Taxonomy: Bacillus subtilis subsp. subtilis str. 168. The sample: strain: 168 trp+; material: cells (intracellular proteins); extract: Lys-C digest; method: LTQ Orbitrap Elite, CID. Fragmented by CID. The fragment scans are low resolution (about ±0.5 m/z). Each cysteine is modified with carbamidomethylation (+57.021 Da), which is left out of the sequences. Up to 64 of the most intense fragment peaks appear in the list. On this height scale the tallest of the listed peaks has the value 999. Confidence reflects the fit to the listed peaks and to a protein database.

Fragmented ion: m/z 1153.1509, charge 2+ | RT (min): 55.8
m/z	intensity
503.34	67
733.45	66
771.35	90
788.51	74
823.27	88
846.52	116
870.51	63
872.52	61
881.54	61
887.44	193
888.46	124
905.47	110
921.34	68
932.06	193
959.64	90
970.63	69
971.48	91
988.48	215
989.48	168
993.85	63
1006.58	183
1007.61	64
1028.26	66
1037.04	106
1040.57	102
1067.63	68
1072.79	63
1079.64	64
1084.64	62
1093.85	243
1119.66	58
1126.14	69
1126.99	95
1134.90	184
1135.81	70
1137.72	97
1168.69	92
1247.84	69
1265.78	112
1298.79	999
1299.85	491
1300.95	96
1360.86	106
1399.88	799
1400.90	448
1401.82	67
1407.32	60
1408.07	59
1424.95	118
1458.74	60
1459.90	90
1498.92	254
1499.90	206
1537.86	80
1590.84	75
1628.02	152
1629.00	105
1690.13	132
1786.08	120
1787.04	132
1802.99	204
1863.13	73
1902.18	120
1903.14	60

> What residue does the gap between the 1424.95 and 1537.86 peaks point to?
With a residue mass of 113.08, leucine or isoleucine (L/I) matches the gap of 112.91.

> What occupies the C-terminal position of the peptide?
It is threonine (T).

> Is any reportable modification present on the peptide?
No, there is none to report.

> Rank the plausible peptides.
LDTLPEVIQQKPDLVIVGGGIT (confidence 99%)

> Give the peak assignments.
503.34 y6, 881.54 b8, 932.06 y18²⁺, 1040.57 y11, 1093.85 b21²⁺, 1119.66 b10-H2O, 1137.72 b10, 1168.69 y12, 1247.84 b11-H2O, 1265.78 b11, 1424.95 y14, 1459.90 b13-H2O, 1537.86 y15, 1590.84 b14, 1690.13 b15, 1786.08 b16-NH3, 1787.04 b16-NH3 13C, 1802.99 b16, 1863.13 y18, 1902.18 b17, 1903.14 b17 13C